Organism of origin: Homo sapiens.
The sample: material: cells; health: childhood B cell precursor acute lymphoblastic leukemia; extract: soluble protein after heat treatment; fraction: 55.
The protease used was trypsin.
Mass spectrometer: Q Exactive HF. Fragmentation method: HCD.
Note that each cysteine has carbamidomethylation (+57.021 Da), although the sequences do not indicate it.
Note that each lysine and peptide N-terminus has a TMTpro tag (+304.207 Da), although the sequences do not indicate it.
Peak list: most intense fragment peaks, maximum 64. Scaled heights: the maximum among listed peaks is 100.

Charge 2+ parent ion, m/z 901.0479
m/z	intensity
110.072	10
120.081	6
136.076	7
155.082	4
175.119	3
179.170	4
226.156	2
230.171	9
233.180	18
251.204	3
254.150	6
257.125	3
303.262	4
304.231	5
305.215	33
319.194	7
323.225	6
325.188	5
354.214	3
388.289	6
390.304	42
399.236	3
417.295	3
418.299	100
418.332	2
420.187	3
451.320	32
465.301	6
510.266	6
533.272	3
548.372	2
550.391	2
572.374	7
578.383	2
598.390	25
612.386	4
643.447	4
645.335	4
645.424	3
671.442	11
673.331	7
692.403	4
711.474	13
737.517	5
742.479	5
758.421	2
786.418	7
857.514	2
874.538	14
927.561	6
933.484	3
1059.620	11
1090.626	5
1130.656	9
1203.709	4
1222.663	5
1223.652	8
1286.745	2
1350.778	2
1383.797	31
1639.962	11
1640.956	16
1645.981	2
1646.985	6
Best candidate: LPGVAGQYLFK
P(correct): 99%
Precursor error: +1.0 ppm; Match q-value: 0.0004; Observed mass: 1800.081 Da
Assignments:
120.081	imm(F)
136.076	imm(Y)
155.082	PG internal
254.150	PGV internal
257.125	AGQ internal
305.215	whole tag
325.188	PGVA internal
390.304	a(1)
418.299	b(1)
420.187	AGQY internal
451.320	y(1)
510.266	PGVAGQ internal
572.374	b(3)
598.390	y(2)
643.447	a(4)
671.442	b(4)
692.403	y(10)²⁺
711.474	y(3)
742.479	b(5)
857.514	y(4)-NH3
874.538	y(4)
927.561	b(7)
1059.620	y(6)
1090.626	b(8)
1130.656	y(7)
1203.709	b(9)
1286.745	y(9)
1350.778	b(10)
1383.797	y(10)